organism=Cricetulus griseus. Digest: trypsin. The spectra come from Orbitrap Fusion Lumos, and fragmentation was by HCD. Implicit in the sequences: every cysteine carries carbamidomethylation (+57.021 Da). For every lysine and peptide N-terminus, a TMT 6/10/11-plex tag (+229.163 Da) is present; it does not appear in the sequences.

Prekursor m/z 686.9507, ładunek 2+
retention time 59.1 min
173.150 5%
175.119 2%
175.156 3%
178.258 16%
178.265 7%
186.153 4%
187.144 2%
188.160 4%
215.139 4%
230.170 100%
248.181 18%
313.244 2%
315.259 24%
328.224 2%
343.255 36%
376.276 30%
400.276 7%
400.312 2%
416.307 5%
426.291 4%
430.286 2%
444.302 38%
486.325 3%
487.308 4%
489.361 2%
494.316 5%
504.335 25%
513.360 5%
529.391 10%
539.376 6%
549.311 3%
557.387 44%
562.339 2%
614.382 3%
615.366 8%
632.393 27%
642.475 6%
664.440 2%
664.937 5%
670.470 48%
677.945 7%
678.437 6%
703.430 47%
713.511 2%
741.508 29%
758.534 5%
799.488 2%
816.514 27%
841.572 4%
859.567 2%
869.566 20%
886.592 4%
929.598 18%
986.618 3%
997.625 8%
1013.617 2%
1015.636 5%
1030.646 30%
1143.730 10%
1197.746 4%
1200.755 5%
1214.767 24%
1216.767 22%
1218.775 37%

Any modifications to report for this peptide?
No reportable modification.

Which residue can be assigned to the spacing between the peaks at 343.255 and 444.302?
Observed 101.047, residue mass 101.048, matched to threonine (T).

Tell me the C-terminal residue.
Lysine, symbol K.

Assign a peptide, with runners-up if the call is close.
LTLLAQQK
ID confidence: near certain

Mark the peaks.
230.170 intact tag | 670.470 b4 | 703.430 y4 | 557.387 b3 | 444.302 b2 | 343.255 b1 | 376.276 y1 | 1030.646 y7 | 741.508 b5 | 816.514 y5 | 632.393 y3 | 504.335 y2 | 315.259 a1 | 869.566 b6 | 929.598 y6 | 529.391 a3 | 615.366 y3-NH3 | 997.625 b7 | 677.945 prec-H2O 2+ | 678.437 prec-NH3 2+ | 642.475 a4 | 539.376 b3-H2O | 416.307 a2 | 487.308 y2-NH3 | 841.572 a6 | 215.139 int. TL | 426.291 b2-H2O | 614.382 y3-H2O | 486.325 y2-H2O | 328.224 int. TLL | 713.511 a5 | 799.488 y5-NH3 | 1013.617 y7-NH3 | 187.144 int. TL-CO